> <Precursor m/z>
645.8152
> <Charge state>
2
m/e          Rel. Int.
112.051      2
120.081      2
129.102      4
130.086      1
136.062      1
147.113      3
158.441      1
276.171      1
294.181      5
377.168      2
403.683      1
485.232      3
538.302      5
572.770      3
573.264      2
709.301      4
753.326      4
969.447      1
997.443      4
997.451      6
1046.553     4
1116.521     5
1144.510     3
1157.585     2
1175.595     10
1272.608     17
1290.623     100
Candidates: {"DEGGRHTPFFK": "99%"}
Mass error: +0.4 ppm
Intensity explained: 80%
Bond coverage: 5 of 10
Measured neutral mass: 1289.616 Da
Order not shown by the fragments: G3-T7, P8-F9
Fragment matches: y(1) 147.113, y(2) 294.181, y(4) 538.302, y(9) 1046.553, y(10) 1175.595, b(7) 753.326, b(7)²⁺ 377.168, b(9) 997.451, b(10) 1144.510, y(1)-H2O 129.102, y(1)-NH3 130.086, y(2)-H2O 276.171, y(10)-H2O 1157.585, a(10) 1116.521, p 1290.623, Imm-F 120.081

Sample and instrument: Taxonomy: Escherichia coli. Minicells purified and lysed; anti-GFP pull-down of MS2-GFP-bound mRNA-protein complexes; on-bead trypsin digestion, C18 stage tips; nano-UPLC (Easy-nLC1000) 240-min gradient on Q Exactive Plus, HCD; MaxQuant/Perseus analysis. Sample details: strain: chi1488 (minicell-producing); material: minicells (cell poles); extract: anti-GFP pull-down of MS2-GFP-bound RNA, on-bead tryptic digest. The enzyme used for digestion was trypsin. Source instrument: Q Exactive Plus. Processing: isotope clusters collapsed and converted to charge 1; other peaks left as measured.